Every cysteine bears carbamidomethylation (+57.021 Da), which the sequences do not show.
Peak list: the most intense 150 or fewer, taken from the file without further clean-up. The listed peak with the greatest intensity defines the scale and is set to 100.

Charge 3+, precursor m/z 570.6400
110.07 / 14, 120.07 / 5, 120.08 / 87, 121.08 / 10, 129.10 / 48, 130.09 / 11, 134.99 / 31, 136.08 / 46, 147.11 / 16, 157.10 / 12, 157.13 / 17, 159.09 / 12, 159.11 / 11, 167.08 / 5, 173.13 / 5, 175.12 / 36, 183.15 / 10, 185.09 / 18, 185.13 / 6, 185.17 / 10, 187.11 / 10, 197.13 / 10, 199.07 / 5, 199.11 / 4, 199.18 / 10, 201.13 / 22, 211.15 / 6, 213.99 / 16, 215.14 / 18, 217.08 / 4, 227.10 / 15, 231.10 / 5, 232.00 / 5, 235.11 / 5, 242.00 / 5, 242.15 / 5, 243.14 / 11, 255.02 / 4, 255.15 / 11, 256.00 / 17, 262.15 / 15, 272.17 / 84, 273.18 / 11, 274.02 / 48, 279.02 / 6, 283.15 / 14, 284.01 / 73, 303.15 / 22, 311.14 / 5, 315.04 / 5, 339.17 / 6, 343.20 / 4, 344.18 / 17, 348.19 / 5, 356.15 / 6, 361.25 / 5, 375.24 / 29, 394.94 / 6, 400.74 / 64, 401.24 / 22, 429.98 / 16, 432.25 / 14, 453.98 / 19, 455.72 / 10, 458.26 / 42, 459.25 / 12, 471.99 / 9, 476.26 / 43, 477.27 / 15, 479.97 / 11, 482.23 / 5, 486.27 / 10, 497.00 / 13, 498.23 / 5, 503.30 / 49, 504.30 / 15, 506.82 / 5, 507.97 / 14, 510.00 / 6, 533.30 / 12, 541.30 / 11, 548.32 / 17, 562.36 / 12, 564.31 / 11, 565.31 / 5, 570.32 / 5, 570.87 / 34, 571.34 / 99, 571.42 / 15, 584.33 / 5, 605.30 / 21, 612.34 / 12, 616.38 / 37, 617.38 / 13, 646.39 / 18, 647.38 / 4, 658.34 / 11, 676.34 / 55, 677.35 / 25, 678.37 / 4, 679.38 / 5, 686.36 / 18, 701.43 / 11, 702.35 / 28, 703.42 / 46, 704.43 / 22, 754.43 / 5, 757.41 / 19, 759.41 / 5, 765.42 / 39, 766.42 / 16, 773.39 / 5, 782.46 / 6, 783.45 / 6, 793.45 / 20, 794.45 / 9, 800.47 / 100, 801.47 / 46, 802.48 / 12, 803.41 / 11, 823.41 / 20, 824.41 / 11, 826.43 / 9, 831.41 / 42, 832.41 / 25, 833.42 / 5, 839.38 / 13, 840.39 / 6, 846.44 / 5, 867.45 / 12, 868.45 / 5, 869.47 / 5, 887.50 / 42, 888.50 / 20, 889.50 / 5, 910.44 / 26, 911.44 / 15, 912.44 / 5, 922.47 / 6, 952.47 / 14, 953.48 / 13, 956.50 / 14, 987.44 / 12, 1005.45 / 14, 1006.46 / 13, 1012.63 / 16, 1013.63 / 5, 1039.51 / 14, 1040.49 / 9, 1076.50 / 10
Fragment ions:
y1 175.12
y2 262.15
y3 375.24
y4 503.30
y5 616.38
y6 703.42
y7 800.47
y7^2 400.74
y8 887.50
b4 458.26
b5 605.30
b5^2 303.15
b6 676.34
b7 823.41
b8 910.44
b8^2 455.72
y4-NH3 486.27
y6-H2O^2 343.20
y7-H2O 782.46
y7-NH3 783.45
b5-CH4SO 541.30
b6-CH4SO 612.34
b6-H2O 658.34
b7-CH4SO 759.41
b8-CH4SO 846.44
b10-H2O 1076.50
imm F 120.08
imm F iso1 121.08
y7^2 iso1 401.24
y4 iso1 504.30
y5 iso1 617.38
y6 iso1 704.43
y7 iso1 801.47
y7 iso2 802.48
b7 iso1 824.41
y8 iso1 888.50
y8 iso2 889.50
b8 iso1 911.44
b8 iso2 912.44
Assignment: KTDLM[Oxidation]AFSPSLQLSR (very high, 99%)
Monoisotopic mass: 1708.8818 Da
Precursor error: +9.6 ppm
Matched intensity: 37%
Bonds covered: 11 of 14
Neutral mass: 1708.898 Da
Order not shown by the fragments: K1-L4

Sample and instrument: Sample species: Homo sapiens. Precursors were fragmented using HCD.